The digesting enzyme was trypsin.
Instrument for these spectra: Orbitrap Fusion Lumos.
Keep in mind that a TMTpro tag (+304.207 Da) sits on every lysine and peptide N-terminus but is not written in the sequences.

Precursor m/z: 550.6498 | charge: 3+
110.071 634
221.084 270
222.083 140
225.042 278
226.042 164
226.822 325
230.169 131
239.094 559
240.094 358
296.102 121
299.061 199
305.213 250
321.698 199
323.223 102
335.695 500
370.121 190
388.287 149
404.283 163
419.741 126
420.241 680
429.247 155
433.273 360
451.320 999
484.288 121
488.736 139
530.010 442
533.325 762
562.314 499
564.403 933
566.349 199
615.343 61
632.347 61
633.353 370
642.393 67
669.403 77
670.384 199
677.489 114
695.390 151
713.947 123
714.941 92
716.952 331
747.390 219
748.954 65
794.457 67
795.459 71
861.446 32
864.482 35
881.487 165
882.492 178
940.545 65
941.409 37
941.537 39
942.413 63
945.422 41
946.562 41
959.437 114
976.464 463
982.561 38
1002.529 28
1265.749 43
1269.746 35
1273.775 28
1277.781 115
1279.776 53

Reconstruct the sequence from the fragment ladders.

The precursor sits at m/z 550.6498 with charge 3+, so the neutral mass is 1648.928 Da.

y ions, from the C-terminus, starting at water plus a proton (19.018):
y1 451.320: +432.302 = K(+304.21)
y2 566.349: +115.029 = D
y3 695.390: +129.041 = E
y4 794.457: +99.067 = V
y5 881.487: +87.030 = S
The whole peptide (MH+) lies 768.45 above the last y ion, matching unidentified residues

b ladder, read from the N-terminal end, beginning with a proton (1.007):
b1 420.241: +419.234 = D with the terminal +304.21
b2 533.325: +113.084 = L/I
b3 670.384: +137.059 = H

b 670.384 plus y 881.487 differs from the neutral mass plus two protons by 99.07 = V

The matching sequence is DLHVSVEDK, which has a calculated mass of 1648.928 Da. Telling L from I takes more than these masses.

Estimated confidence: 0.99
Peaks accounted for:
ion	m/z
Imm-H	110.071
cleaved tag	305.213
b3^2+	335.695
b5-H2O^2+	419.741
b1	420.241
y1	451.320
b2	533.325
y2	566.349
a3	642.393
b3	670.384
y3	695.390
y4	794.457
y5	881.487
y5 iso1	882.492